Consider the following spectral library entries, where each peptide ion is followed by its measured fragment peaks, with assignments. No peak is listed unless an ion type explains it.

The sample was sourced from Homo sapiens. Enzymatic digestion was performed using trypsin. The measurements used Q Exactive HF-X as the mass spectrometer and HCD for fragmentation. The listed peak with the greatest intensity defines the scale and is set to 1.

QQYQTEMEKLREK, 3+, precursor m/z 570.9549
(129.10 0.57) [y1-H2O]
(136.08 0.76) [Y immonium]
(147.11 0.15) [y1]
(240.10 0.39) [b2-NH3]
(292.13 0.19) [int QY]
(467.26 0.19) [y7^2]
(531.79 0.11) [y8^2]
(545.34 0.24) [y4]
(564.95 1.00) [parent-H2O^3]
(582.31 0.55) [y9^2]
(637.83 0.40) [y10-NH3^2]
(646.34 0.22) [y10^2]
(673.44 0.17) [y5]
(727.87 0.60) [y11^2]
(760.33 0.17) [b6-H2O]
(783.39 0.11) [y12-NH3^2]
(802.47 0.19) [y6]
(933.52 0.16) [y7]
Confidence: 0.99

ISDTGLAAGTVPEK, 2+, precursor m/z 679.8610
(102.06 0.10) [E immonium]
(129.10 0.49) [y1-H2O]
(130.09 0.09) [y1-NH3]
(147.11 0.29) [y1]
(173.13 0.56) [a2]
(201.12 0.51) [b2]
(217.08 0.08) [int DT]
(227.10 0.15) [int PE]
(272.16 0.09) [int TGL]
(298.14 0.11) [b3-H2O]
(304.11 0.09) [int SDT]
(316.15 0.10) [b3]
(373.21 1.00) [y3]
(456.21 0.10) [b5-H2O]
(472.27 0.11) [y4]
(474.22 0.16) [b5]
(630.35 0.26) [y6]
(701.38 0.29) [y7]
(772.42 0.41) [y8]
(885.49 0.12) [y9]
(942.52 0.23) [y10]
(1043.56 0.11) [y11]
(1158.60 0.14) [y12]
(1245.62 0.17) [y13]
Confidence: 0.99

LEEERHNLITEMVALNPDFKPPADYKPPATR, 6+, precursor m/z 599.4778
(271.16 0.29) [y5^2]
(276.17 0.08) [y2]
(292.16 0.09) [int YK]
(360.15 0.12) [int PDF]
(381.18 0.12) [int PPAD]
(396.22 0.16) [int ALNP]
(416.73 0.08) [y7^2]
(444.26 0.17) [y4]
(454.71 0.17) [b7^2]
(488.25 0.12) [int PDFK]
(511.25 0.28) [b8^2]
(541.31 0.86) [y5]
(558.30 0.14) [y10^2]
(567.30 0.33) [y15^3]
(605.32 0.15) [y16^3]
(606.82 0.85) [y11^2]
(609.32 0.25) [b10-H2O^2]
(618.32 0.11) [b10^2]
(672.34 0.15) [int PPADYK]
(673.84 0.35) [b11-H2O^2]
(682.84 1.00) [b11^2]
(744.39 0.09) [y13^2]
(748.36 0.48) [b12^2]
(797.89 0.24) [b13^2]
(833.41 0.18) [b14^2]
(850.44 0.19) [y15^2]
(1134.58 0.10) [b9]
(1212.63 0.21) [y11]
Confidence: 0.99

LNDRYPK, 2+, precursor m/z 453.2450
(70.07 0.56) [P immonium]
(84.08 0.44) [K-NH3 immonium]
(86.10 1.00) [L/I immonium]
(87.06 0.35) [N immonium]
(88.04 0.30) [D immonium]
(129.10 0.51) [y1-H2O]
(130.09 0.10) [y1-NH3]
(136.08 0.10) [Y immonium]
(147.11 0.19) [y1]
(244.17 0.14) [y2]
(662.33 0.12) [b5]
(792.41 0.13) [y6]
Confidence: 0.95